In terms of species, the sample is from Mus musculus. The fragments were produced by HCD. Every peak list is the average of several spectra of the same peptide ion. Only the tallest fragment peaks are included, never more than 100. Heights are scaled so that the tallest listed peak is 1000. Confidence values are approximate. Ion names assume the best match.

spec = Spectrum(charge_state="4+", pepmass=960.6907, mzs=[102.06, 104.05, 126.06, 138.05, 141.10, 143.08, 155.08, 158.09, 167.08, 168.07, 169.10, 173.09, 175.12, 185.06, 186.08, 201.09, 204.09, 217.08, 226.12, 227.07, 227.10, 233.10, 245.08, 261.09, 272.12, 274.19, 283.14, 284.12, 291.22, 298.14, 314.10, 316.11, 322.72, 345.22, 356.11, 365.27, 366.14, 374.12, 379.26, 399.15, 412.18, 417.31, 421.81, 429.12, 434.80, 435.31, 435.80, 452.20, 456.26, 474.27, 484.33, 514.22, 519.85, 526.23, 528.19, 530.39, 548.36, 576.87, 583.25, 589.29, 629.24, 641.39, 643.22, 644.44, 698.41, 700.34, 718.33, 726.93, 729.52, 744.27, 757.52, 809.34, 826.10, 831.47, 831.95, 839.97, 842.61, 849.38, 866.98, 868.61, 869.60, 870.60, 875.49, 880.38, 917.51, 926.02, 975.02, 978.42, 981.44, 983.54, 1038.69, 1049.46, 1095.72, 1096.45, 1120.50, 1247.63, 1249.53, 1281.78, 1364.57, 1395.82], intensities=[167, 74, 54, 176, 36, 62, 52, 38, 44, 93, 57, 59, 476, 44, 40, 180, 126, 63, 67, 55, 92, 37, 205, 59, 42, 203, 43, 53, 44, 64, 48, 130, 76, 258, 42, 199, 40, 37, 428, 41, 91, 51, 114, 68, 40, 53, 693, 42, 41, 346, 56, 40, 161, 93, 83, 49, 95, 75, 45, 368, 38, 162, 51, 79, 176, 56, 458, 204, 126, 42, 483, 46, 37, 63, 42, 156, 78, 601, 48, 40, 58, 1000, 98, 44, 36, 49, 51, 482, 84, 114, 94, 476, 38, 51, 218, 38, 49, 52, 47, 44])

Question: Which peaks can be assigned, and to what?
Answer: y1 +R (175.12); y2 +V (274.19); y3 +A (345.22); y4 +E (474.27); y5 +D (589.29); y6 +E (718.33); y7 +M (849.38); y8 +E (978.42); y9 +A (1049.46); y10 +A (1120.50); y11 +E (1249.53); y12 +D (1364.57); b1 +(itraq4)-K(itraq4) (417.31); b2 +L (530.39); b4^2 +GG (322.72); b5 +L (757.52); b5^2 (379.26); b6 +L (870.60); b6^2 (435.80); b7^2 +P (484.33); b8 +A (1038.69); b8^2 (519.85); b9 +G (1095.72); b9^2 (548.36); b10^2 +G (576.87); b11 +E (1281.78); b11^2 (641.39); b12 +N (1395.82); b12^2 (698.41); b13^2 +G (726.93); b15^2 +PE (839.97); b16^2 +A (875.49); b17^2 +T (926.02); y1-NH3 (158.09); y4-H2O (456.26); b16-NH3^2 (866.98); b18-NH3^2 (975.02); a5 (729.52); a6 (842.61); internal-PA-CO (141.10); internal-AA (143.08); internal-GP (155.08); internal-PA (169.10); internal-AT (173.09); internal-EA (201.09); internal-TD (217.08); internal-PAG (226.12); internal-DE-H2O (227.07); internal-PE (227.10); internal-EM-CO (233.10); internal-DE (245.08); internal-EM (261.09); internal-EAA (272.12); internal-PAGG (283.14); internal-GPE (284.12); internal-PEA (298.14); internal-DEA (316.11); internal-EDE-H2O (356.11); internal-EDE (374.12); internal-PAGGE (412.18); internal-PEATD (514.22); internal-PAGGEN (526.23); imm(E) (102.06); imm(M) (104.05)

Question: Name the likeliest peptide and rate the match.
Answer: (itraq4)-K(itraq4)LGGLLPAGGENGPEATDVS(ph)DEDEAAEMEDEAVR (probable)